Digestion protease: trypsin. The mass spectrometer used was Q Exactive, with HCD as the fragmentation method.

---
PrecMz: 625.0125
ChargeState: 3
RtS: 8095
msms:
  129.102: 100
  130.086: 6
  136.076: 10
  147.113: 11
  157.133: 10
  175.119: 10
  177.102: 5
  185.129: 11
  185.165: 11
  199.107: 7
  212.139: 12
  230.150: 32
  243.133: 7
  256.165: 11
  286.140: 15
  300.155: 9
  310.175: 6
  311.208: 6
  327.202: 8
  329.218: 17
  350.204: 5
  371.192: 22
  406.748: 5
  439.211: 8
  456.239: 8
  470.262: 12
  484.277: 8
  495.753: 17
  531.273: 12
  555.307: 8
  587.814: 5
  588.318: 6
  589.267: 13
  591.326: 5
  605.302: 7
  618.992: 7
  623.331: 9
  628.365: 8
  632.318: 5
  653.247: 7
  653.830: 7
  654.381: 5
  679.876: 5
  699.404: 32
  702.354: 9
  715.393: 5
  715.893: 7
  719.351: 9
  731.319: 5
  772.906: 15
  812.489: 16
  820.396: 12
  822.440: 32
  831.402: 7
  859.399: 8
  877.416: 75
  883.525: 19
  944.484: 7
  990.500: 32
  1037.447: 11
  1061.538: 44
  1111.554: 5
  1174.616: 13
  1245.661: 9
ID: TKVDALAIAIGTSH(cam)GAYK
P(correct): 70%
Marked peaks:
- 147.113: y1 +K
- 310.175: y2 +Y
- 632.318: y5 +H(cam)GA
- 719.351: y6 +S
- 820.396: y7 +T
- 877.416: y8 +G
- 439.211: y8++
- 990.500: y9 +I
- 495.753: y9++
- 1061.538: y10 +A
- 531.273: y10++
- 1174.616: y11 +I
- 587.814: y11++
- 1245.661: y12 +A
- 623.331: y12++
- 679.876: y13++ +L
- 715.393: y14++ +A
- 772.906: y15++ +D
- 822.440: y16++ +V
- 591.326: y17+++ +K
- 230.150: b2 +TK
- 329.218: b3 +V
- 628.365: b6 +DAL
- 699.404: b7 +A
- 350.204: b7++
- 812.489: b8 +I
- 406.748: b8++
- 883.525: b9 +A
- 129.102: y1-H2O
- 130.086: y1-NH3
- 859.399: y8-H2O
- 212.139: b2-H2O
- 311.208: b3-H2O
- 157.133: int. AL-CO
- 185.129: int. AL
- 256.165: int. ALA
- 286.140: int. VDA
- 300.155: int. DAL
- 371.192: int. DALA
- 136.076: Y immonium
- 588.318: y11++ M+1
- 715.893: y14++ M+1